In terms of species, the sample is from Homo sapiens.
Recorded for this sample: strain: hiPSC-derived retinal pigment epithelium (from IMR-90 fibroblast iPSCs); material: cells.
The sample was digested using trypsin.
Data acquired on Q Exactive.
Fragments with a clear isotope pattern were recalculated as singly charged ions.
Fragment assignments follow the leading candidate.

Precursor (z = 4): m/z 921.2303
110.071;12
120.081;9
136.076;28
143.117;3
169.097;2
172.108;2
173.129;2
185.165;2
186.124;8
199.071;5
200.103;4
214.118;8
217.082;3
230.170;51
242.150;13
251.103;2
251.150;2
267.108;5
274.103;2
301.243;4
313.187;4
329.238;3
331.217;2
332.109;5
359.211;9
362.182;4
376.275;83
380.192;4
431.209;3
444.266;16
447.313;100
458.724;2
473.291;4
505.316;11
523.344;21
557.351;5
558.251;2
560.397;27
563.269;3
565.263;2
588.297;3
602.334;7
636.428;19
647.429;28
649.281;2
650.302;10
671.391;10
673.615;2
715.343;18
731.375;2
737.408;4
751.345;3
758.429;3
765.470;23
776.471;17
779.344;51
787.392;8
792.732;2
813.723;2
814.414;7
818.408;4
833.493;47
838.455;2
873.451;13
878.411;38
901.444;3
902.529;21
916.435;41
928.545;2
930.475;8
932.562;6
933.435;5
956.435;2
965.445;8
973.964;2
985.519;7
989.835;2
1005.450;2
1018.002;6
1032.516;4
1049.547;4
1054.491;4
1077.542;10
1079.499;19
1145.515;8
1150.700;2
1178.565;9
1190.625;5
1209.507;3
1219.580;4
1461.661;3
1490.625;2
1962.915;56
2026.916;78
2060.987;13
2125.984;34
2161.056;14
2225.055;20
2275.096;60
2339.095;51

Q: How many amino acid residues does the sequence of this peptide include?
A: Residues: 28.

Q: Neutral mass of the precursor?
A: Subtract 1.00728 from the m/z and multiply the result by 4: 3680.892 Da.

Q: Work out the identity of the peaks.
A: 172.108 = int. QA-CO | 186.124 = int. VN-CO | 199.071 = int. SE-H2O | 200.103 = int. QA | 214.118 = int. VN | 217.082 = int. SE | 230.170 = intact tag | 242.150 = int. LQ | 274.103 = int. GSE | 313.187 = int. VVN | 331.217 = a1 | 332.109 = int. SED | 359.211 = b1 | 376.275 = y1 | 447.313 = y2 | 473.291 = int. K[+229.1629]D | 560.397 = y3 | 563.269 = b3 | 602.334 = int. EK[+229.1629]D | 647.429 = y4 | 650.302 = b4 | 715.343 = b5-CH4SO | 731.375 = int. EEK[+229.1629]D | 751.345 = a5 | 776.471 = y5 | 779.344 = b5 | 814.414 = b6-CH4SO | 833.493 = y6 | 878.411 = b6 | 901.444 = b7-CH4SO | 932.562 = y7 | 965.445 = b7 | 1005.450 = b14-NH3²⁺ | 1054.491 = b15-H2O²⁺ | 1145.515 = b9-CH4SO | 1209.507 = b9 | 1219.580 = b18²⁺ | 1490.625 = b12-CH4SO | 1962.915 = b14-CH4SO | 2026.916 = b14 | 2125.984 = b15 | 2161.056 = b16-CH4SO | 2225.055 = b16 | 2275.096 = b17-CH4SO | 2339.095 = b17

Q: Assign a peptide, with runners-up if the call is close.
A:
1) [+229.1629]-EM[+15.9949]GSEVSEDSEEK[+229.1629]DVVNVLQAVGESLAK[+229.1629]	secure

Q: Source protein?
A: GRIP and coiled-coil domain-containing protein 2 (GCC2, Q8IWJ2), residues 765 to 792.